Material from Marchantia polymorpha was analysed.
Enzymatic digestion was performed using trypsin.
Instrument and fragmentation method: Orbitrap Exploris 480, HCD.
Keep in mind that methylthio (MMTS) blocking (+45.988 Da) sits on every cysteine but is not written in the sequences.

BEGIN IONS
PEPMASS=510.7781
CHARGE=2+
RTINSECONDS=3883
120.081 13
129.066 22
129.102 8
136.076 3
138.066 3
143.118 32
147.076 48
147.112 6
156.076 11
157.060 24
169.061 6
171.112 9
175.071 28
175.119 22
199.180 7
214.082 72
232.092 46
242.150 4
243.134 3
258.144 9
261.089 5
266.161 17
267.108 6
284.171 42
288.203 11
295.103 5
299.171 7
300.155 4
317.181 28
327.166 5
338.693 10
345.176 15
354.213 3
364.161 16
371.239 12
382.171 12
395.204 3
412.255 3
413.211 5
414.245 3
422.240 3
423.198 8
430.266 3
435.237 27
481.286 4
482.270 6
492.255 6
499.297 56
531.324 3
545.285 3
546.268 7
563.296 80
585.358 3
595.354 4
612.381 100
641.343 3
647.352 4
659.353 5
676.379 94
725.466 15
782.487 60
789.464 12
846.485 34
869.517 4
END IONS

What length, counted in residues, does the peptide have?
Peptide length = 9 residues.

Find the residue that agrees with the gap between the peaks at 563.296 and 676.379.
It works out to 113.083, which fits leucine or isoleucine (L/I) (residue mass 113.084).

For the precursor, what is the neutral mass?
M = (m/z − 1.00728) × 2 = 1019.542 Da.

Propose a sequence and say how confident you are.
SSGLLQM(ox)LR - almost certain

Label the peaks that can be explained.
612.381  y5-CH4SO
676.379  y5
563.296  y4
214.082  b3-H2O
782.487  y7-CH4SO
499.297  y4-CH4SO
147.076  a2
232.092  b3
846.485  y7
143.118  int(GL-CO)
317.181  a4
175.071  b2
435.237  y3
157.060  b2-H2O
175.119  y1
345.176  b4
725.466  y6-CH4SO
789.464  y6
371.239  y3-CH4SO
288.203  y2
338.693  y5++
258.144  int(SGL)
171.112  int(GL)
546.268  y4-NH3
327.166  b4-H2O
659.353  y5-NH3
869.517  y8-CH4SO
242.150  int(LQ)
545.285  y4-H2O
412.255  int(GLLQ)

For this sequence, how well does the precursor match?
Against the calculated m/z of 510.7790, the error is -1.7 ppm.

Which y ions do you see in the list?
y1, y2, y3, y4, y5, y6 and y7.

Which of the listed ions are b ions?
b2, b3 and b4.

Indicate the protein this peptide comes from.
non-specific serine/threonine protein kinase (AXG93_2587s1380, A0A176WSA1), residues 525 to 533.